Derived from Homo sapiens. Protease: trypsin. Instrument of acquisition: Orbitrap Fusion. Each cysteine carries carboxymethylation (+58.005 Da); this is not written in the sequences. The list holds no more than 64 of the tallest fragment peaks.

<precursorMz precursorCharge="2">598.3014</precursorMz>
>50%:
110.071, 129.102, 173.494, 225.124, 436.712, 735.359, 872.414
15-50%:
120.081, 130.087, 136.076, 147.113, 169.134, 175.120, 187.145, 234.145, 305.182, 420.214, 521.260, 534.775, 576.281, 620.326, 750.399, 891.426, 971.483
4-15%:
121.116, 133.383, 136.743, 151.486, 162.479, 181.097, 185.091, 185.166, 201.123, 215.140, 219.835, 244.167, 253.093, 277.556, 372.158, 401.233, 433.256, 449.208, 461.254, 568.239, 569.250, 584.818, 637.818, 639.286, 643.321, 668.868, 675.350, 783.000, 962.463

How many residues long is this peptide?
11 residues in total.

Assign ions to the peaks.
| m/z | ion |
|---|---|
| 147.113 | y1 |
| 234.145 | y2 |
| 305.182 | y3 |
| 420.214 | y4 |
| 521.260 | y5 |
| 620.326 | y6 |
| 735.359 | y7 |
| 872.414 | y8 |
| 436.712 | y8++ |
| 971.483 | y9 |
| 534.775 | y10++ |
| 225.124 | b2 |
| 461.254 | b4 |
| 576.281 | b5 |
| 675.350 | b6 |
| 891.426 | b8 |
| 962.463 | b9 |
| 129.102 | y1-H2O |
| 130.087 | y1-NH3 |
| 433.256 | a4 |
| 201.123 | int VT |
| 253.093 | int HD |
| 110.071 | imm H |

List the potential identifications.
[Formyl]-VPVHDVTDASK, 85% or another sequence or form, 15%

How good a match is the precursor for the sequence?
Error +0.2 ppm vs. calculated m/z 598.3013.

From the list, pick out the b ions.
b2, b4, b5, b6, b8 and b9.

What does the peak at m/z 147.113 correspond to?
The peak at m/z 147.113 comes from y1, that is, the last residue (K), charge 1+.